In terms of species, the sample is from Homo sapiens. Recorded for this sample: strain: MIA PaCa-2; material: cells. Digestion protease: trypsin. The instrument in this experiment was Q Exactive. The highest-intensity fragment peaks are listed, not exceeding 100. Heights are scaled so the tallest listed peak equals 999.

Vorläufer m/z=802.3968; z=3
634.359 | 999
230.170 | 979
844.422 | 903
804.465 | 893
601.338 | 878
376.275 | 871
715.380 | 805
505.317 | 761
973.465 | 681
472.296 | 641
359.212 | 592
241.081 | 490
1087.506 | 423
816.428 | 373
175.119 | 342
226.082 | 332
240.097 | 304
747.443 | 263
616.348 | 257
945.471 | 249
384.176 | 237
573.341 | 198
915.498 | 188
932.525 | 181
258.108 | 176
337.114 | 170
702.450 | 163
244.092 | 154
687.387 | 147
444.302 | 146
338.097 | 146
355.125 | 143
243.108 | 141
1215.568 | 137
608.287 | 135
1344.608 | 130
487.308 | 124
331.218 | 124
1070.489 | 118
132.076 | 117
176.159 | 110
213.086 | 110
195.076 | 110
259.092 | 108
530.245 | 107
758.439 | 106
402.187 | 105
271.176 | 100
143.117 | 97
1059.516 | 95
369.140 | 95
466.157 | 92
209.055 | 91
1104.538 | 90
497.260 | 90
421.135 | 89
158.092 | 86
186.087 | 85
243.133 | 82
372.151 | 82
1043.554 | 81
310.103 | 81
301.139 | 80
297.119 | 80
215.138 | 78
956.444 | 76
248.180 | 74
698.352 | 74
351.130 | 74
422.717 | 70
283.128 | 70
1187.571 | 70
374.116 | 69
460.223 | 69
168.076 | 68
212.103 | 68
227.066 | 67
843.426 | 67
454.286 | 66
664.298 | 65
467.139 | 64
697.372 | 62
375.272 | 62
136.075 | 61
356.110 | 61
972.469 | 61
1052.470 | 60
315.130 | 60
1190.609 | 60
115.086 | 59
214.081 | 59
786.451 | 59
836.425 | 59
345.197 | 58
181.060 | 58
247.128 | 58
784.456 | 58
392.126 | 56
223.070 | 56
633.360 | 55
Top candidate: (tmt)-ELENEENQEEQGLEEK(tmt)
Reliability: near certain, 99%
Competing matches: none close
Mods: a TMT 6/10/11-plex tag on the N-terminus and a TMT 6/10/11-plex tag on K16; Error: +1.6 ppm; Residues the ladder does not order: none
Labelled peaks:
- 158.092: internal-QG-CO
- 186.087: internal-QG
- 215.138: internal-LE-CO
- 226.082: internal-EN-H2O
- 230.170: tag ion
- 240.097: internal-QE-H2O
- 241.081: internal-EE-H2O
- 243.108: internal-NQ
- 243.133: internal-LE
- 244.092: internal-EN
- 258.108: internal-QE
- 259.092: internal-EE
- 297.119: internal-EQG-H2O
- 315.130: internal-EQG
- 331.218: a(1)
- 359.212: b(1)
- 372.151: internal-ENQ
- 376.275: y(1)
- 444.302: a(2)
- 454.286: b(2)-H2O
- 472.296: b(2)
- 487.308: y(2)-H2O
- 505.317: y(2)
- 573.341: a(3)
- 601.338: b(3)
- 616.348: y(3)-H2O
- 634.359: y(3)
- 687.387: a(4)
- 697.372: b(4)-H2O
- 698.352: b(4)-NH3
- 715.380: b(4)
- 747.443: y(4)
- 786.451: y(5)-H2O
- 804.465: y(5)
- 816.428: a(5)
- 844.422: b(5)
- 915.498: y(6)-NH3
- 932.525: y(6)
- 945.471: a(6)
- 956.444: b(6)-NH3
- 973.465: b(6)
- 1043.554: y(7)-H2O
- 1059.516: a(7)
- 1070.489: b(7)-NH3
- 1087.506: b(7)
- 1187.571: a(8)
- 1190.609: y(8)
- 1215.568: b(8)
- 1344.608: b(9)